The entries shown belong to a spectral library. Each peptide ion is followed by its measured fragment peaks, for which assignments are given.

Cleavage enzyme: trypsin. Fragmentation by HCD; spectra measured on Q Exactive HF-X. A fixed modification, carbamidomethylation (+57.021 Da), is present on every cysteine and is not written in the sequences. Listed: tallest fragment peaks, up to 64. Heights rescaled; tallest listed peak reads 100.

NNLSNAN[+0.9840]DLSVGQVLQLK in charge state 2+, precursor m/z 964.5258
120.0826: 16.6
129.1043: 15.1 = y1-H2O
130.0884: 9.1 = y1-NH3
133.0879: 27.4
136.0775: 8.3
147.1149: 23.8 = y1
155.0725: 7.8
158.0945: 10.9 = internal NA-CO
159.0937: 8.1
177.1153: 7.7
184.0744: 10.7
186.0901: 25.6 = internal NA
200.1426: 7.8 = internal NL-CO
212.0697: 14.8 = b2-NH3
218.1532: 14.1
228.1373: 12.1 = internal NL
229.0966: 100.0 = b2
260.2007: 18.6 = y2
300.1342: 33.3
325.1547: 18.7 = b3-NH3
333.1829: 9.9
342.1815: 62.5 = b3
343.1641: 15.1
368.1991: 10.2
371.2351: 7.7 = y3-NH3
385.2253: 12.9
388.2614: 18.4 = y3
412.1865: 9.1 = b4-NH3
429.2153: 15.9 = b4
480.2503: 9.5
501.3467: 27.0 = y4
508.2229: 9.7
528.2458: 12.9
567.2860: 20.9
580.2441: 9.4
597.2710: 18.1 = b6-NH3
600.4168: 14.9 = y5
610.2923: 8.0
614.2996: 18.6 = b6
714.3535: 18.0
731.4180: 9.9
785.5011: 46.1 = y7
842.4164: 11.5
863.4633: 12.9
884.5715: 18.3 = y8
917.0071: 8.2
970.4734: 11.5
971.6066: 32.4 = y9
1055.0046: 10.3
1064.0070: 26.7
1084.6907: 22.6 = y10
1117.5460: 19.2
1162.6458: 8.3
1163.6515: 11.8
1199.7152: 15.9 = y11
1250.6315: 9.2
1251.6398: 9.4
1302.6299: 53.4
1314.7472: 46.7 = y12
1385.7814: 22.0 = y13
1401.7006: 14.6
1499.8292: 15.7 = y14
1516.7325: 26.4
1586.8638: 28.5 = y15
Estimated confidence: 99%